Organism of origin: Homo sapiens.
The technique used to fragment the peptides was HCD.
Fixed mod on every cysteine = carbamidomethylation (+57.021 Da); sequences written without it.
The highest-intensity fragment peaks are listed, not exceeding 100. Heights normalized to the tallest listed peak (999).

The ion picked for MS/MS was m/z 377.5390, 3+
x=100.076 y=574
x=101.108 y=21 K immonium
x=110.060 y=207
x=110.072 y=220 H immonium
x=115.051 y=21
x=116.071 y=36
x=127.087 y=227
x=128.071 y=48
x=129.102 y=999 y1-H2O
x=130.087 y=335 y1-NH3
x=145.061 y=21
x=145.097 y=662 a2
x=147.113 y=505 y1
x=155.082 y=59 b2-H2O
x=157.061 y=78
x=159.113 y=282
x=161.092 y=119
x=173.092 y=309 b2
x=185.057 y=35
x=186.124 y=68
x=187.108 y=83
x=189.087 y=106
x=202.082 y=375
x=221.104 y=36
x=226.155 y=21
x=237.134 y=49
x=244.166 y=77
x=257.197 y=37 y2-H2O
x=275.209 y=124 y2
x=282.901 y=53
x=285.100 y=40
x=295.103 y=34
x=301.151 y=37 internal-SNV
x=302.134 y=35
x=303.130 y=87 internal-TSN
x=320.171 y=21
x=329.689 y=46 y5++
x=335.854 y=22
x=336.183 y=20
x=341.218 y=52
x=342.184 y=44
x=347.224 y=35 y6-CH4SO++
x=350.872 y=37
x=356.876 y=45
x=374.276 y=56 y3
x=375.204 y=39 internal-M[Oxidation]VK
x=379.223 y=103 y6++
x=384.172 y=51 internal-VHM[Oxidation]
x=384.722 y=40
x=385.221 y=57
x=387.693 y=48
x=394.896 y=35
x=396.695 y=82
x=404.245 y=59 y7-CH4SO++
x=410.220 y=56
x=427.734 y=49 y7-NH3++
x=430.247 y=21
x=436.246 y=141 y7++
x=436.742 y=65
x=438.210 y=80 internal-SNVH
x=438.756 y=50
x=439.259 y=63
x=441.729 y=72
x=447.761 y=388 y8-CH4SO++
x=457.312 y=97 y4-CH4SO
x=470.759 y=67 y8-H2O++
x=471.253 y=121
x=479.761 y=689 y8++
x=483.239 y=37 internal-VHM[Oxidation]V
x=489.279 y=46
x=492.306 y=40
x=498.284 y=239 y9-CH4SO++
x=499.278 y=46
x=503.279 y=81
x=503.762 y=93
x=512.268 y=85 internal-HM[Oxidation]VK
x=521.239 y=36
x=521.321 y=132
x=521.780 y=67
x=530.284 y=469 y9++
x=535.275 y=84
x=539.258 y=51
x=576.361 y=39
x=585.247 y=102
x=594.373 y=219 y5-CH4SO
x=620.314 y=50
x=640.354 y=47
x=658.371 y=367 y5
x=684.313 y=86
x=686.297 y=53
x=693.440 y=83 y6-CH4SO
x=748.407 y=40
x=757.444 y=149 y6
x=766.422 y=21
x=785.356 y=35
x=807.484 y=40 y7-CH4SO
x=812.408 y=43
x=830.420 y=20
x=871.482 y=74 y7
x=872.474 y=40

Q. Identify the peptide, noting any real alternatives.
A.
1) ATSNVHM[Oxidation]VKK 99%

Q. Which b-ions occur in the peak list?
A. b2.

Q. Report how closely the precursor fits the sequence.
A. m/z calculated: 377.5377. Resulting error: +3.3 ppm.

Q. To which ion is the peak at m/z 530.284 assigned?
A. The signal at m/z 530.284 corresponds to y9++, namely the last 9 residues (TSNVHMVKK), charge 2+.

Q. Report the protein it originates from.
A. KN motif and ankyrin repeat domain-containing protein 2 (KANK2, Q63ZY3), residues 395 to 404.